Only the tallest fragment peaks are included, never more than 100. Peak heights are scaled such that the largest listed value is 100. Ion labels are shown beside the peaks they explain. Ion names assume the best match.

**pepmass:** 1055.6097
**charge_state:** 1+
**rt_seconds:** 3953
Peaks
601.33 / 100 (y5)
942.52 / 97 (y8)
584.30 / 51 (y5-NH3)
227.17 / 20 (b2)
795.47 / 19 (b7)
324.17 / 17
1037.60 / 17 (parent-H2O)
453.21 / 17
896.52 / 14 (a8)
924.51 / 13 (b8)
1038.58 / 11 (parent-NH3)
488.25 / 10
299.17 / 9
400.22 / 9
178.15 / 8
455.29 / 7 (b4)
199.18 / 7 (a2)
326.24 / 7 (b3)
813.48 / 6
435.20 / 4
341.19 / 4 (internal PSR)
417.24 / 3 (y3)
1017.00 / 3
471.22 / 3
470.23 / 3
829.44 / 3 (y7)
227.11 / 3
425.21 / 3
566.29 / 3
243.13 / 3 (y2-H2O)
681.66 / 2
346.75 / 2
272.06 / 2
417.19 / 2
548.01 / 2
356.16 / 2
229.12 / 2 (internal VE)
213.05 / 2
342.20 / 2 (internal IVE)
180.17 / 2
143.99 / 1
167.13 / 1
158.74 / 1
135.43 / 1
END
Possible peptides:
  LIVEPSREL	0.99
Molecular formula: C47H82N12O15
Calculated monoisotopic mass: 1054.6023 Da
Precursor error: +0.2 ppm
Share of listed intensity explained: 76%
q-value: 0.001
Species: Homo sapiens

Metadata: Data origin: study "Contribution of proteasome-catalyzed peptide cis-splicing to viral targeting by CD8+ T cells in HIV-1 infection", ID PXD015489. The sample analysed here came from Homo sapiens. Cells lysed, HLA-I complexes immunoprecipitated with W6/32, peptides acid-eluted, RP-HPLC fractionated (odd/even pools without beta2-microglobulin), label-free LC-MS/MS on Orbitrap Fusion Lumos with de novo sequencing. Experimental condition: strain: CD4.221 HLA-C*03:03 transfectant; material: B cell line cells; treatment: HIV-1 NL4-3 infection; extract: HLA class I-bound peptides (W6/32 immunoprecipitation). The peptides under study were measured in the absence of a protease digestion step. Tandem mass spectra were obtained on Orbitrap Fusion Lumos.